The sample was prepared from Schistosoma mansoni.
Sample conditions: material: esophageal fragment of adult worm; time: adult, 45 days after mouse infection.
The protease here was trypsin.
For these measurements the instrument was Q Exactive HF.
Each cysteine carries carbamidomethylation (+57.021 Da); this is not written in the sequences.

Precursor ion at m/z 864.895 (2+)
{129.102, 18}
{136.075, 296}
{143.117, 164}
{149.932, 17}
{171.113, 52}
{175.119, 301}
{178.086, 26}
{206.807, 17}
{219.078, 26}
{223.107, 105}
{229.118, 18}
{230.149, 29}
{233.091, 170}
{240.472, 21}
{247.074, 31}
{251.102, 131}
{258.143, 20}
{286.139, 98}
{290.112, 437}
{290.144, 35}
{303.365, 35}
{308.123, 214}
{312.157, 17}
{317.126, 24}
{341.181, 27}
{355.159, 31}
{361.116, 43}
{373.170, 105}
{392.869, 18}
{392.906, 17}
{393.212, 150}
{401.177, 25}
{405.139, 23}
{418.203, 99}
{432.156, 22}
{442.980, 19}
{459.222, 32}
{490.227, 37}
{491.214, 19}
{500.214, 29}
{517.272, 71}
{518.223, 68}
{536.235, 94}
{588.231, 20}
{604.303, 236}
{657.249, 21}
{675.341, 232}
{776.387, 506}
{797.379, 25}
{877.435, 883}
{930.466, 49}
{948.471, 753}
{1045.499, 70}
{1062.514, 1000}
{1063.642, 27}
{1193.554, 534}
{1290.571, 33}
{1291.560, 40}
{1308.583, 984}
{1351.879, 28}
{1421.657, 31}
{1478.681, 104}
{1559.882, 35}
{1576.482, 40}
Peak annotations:
y10 1062.514
y12 1308.583
y8 877.435
y9 948.471
y11 1193.554
y7 776.387
b3-H2O 290.112
y1 175.119
immonium Y 136.075
y5 604.303
y6 675.341
b3 308.123
b2-H2O 233.091
internal GI-CO 143.117
b2 251.102
internal SGID 373.170
a2 223.107
y14 1478.681
y3 418.203
internal GID 286.139
b5 536.235
y4 517.272
b5-H2O 518.223
internal GI 171.113
y9-H2O 930.466
internal DMN 361.116
y12-NH3 1291.560
y2 290.144
y12-H2O 1290.571
internal DM 247.074
y13 1421.657
internal DM-CO 219.078
y3-NH3 401.177
internal MNA 317.126
internal DMNA 432.156
internal SGI 258.143
internal ID 229.118
Top candidate: YSGIDMNATTASVQDR
Probability correct: 99%
Theoretical neutral mass: 1727.7785 Da
Matched intensity: 90%
Bond coverage: 14 of 15
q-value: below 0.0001
Observed mass: 1727.775 Da
Residues whose order the peaks leave open: Y1-S2